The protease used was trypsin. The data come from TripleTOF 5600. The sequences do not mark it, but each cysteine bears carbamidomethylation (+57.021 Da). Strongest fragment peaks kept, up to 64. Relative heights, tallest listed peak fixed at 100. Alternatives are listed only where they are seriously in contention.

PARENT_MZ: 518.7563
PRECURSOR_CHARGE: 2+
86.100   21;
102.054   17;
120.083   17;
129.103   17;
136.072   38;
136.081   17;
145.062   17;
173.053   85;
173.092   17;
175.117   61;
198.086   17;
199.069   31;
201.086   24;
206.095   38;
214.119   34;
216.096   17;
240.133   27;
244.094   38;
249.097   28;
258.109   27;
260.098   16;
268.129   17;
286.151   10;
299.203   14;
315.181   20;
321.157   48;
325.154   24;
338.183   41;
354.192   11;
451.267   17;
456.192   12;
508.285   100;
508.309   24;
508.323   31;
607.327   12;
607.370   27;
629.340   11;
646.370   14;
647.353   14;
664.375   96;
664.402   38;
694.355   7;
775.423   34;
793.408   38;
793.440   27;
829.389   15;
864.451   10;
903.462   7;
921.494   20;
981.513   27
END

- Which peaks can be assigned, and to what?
  175.117 y1
338.183 y2
793.408 y6
864.451 y7
921.494 y8
173.053 b2
244.094 b3
321.157 y2-NH3
775.423 y6-H2O
903.462 y8-H2O
145.062 a2
216.096 a3
102.054 immonium E
136.072 immonium Y

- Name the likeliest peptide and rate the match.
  {"DGANLEVYR": "98%"}

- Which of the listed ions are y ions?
  y1, y2, y6, y7 and y8.